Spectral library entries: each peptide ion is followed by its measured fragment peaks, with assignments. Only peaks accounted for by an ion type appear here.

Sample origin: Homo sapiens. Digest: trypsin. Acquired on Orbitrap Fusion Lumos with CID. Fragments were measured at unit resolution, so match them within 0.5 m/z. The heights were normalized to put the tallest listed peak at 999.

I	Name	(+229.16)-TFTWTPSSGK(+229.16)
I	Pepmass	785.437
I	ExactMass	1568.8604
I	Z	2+
#mass/charge|RA|Annotation
704.47|999|y5
866.55|541|b5
776.49|319|prec-H2O^2
991.71|261|y7
805.46|243|y6
579.26|235|b3
765.38|230|b4
1092.75|200|y8
1239.88|155|y9
478.16|110|b2
737.52|109|a4
331.20|82|b1
747.38|71|b4-H2O
520.29|61|y3
838.40|57|a5
561.29|56|b3-H2O
848.39|55|b5-H2O
433.25|54|y2
607.35|52|y4
450.28|41|a2
551.42|39|a3
806.44|35|y6 iso1
376.27|33|y1
686.41|28|y5-H2O
1137.83|28|b8
1050.56|26|b7
1194.61|23|b9
303.25|22|a1
460.23|22|b2-H2O
766.42|19|b4 iso1
434.21|19|y2 iso1
580.36|18|b3 iso1
Chance of being right: 0.99

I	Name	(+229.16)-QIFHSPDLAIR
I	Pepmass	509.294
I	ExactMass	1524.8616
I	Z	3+
#mass/charge|RA|Annotation
503.42|999|prec-H2O^3
421.87|393|b5^2
684.43|310|y6
378.36|211|b4^2
618.38|151|b3
771.50|119|y7
472.29|92|y4
518.89|71|b7-H2O^2
342.88|60|y6^2
471.31|51|b2
445.95|49|y8-H2O^2
676.56|46|b10^2
527.89|39|b7^2
755.58|39|b4
454.89|37|y8^2
386.42|32|y7^2
842.54|25|b5
587.36|25|y5
473.27|18|y4 iso1
Chance of being right: 0.99

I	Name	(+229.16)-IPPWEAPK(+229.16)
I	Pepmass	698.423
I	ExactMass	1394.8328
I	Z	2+
#mass/charge|RA|Annotation
527.41|999|y7^2
1053.86|651|y7
343.28|215|b1
689.56|144|prec-H2O^2
473.35|109|y2
315.33|80|a1
544.35|68|y3
852.72|49|b5
923.47|43|b6
376.36|39|y1
673.38|34|y4
859.48|33|y5
478.96|30|y6^2
939.55|26|y6-NH3
956.53|24|y6
474.27|16|y2 iso1
Chance of being right: 0.99